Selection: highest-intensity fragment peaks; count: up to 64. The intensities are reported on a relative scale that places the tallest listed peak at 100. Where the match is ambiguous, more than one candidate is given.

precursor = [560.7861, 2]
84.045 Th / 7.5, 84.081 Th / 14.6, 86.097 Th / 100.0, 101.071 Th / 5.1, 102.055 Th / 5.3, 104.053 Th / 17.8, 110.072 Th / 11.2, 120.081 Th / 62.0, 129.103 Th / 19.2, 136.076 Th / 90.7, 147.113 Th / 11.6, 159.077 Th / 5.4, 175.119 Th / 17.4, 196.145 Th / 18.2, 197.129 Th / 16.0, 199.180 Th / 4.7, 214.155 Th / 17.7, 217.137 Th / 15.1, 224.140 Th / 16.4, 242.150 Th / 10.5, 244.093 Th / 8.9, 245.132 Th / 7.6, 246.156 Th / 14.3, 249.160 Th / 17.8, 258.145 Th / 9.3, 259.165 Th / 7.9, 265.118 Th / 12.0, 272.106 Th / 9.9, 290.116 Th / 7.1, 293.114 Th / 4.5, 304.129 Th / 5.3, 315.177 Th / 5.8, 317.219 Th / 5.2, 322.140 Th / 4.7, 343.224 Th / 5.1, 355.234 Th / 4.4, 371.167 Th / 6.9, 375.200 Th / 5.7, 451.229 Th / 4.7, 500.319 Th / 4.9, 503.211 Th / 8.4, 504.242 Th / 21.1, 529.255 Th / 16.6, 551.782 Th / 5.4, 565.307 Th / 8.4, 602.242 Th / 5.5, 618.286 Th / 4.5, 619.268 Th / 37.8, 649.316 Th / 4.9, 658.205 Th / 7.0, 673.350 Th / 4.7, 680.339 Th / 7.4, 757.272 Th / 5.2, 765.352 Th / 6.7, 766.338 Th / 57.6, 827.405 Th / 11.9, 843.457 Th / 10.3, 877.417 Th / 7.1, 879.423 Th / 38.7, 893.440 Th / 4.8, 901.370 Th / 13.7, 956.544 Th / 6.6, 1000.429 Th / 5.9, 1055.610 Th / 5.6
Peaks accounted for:
imm(E-H2O)	84.045
imm(L/I)	86.097
a1	101.071
imm(E)	102.055
imm(F)	120.081
y1	175.119
a2	214.155
b2-H2O	224.140
b2	242.150
y2	246.156
b3	355.234
y3	375.200
y4	504.242
precursor-H2O++	551.782
y5-NH3	602.242
y5	619.268
y6	766.338
y7	879.423
Possible sequences:
  QLIFN(deam)EEAR | 50%
  QLLFN(deam)EEAR | 50%
Measured neutral mass: 1119.558 Da

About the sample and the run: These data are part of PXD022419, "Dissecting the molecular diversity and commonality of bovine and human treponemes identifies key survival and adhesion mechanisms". Experimental condition: organism: Treponema phagedenis; material: cell pellet. Cleaved with trypsin. What were the spectra measured on? Q Exactive.